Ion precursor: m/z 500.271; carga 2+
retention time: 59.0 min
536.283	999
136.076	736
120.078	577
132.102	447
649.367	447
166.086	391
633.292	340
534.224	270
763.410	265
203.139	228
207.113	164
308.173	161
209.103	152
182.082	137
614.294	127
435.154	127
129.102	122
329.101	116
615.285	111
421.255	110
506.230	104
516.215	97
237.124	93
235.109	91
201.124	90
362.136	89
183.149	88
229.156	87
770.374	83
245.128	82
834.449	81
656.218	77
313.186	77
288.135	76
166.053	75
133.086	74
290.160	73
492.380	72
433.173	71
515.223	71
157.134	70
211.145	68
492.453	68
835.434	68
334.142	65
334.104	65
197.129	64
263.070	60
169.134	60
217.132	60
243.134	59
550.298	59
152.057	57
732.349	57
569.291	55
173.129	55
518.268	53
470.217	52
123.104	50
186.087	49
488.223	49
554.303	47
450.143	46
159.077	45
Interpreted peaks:
166.086 → y1 +F
237.124 → y2 +A
209.103 → b2 +HA
308.173 → b3 +V
421.255 → b4 +I
536.283 → b5 +D
649.367 → b6 +I
763.410 → b7 +N
834.449 → b8 +A
334.142 → y3-NH3
290.160 → b3-H2O
518.268 → b5-H2O
Assignment: HAVIDINAF (firm)
PTMs: none; Elemental formula: C46H70N12O13; Monoisotopic mass: 998.5185 Da; Bonds covered: 7 of 8; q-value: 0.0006; Protein match: Inositol-tetrakisphosphate 1-kinase (ITPK1, Q13572); Species: Homo sapiens

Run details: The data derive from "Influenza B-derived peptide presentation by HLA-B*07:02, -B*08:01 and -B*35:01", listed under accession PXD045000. Sample organism: Homo sapiens. These are peptides measured without any protease digest. The instrument in this experiment was Q Exactive.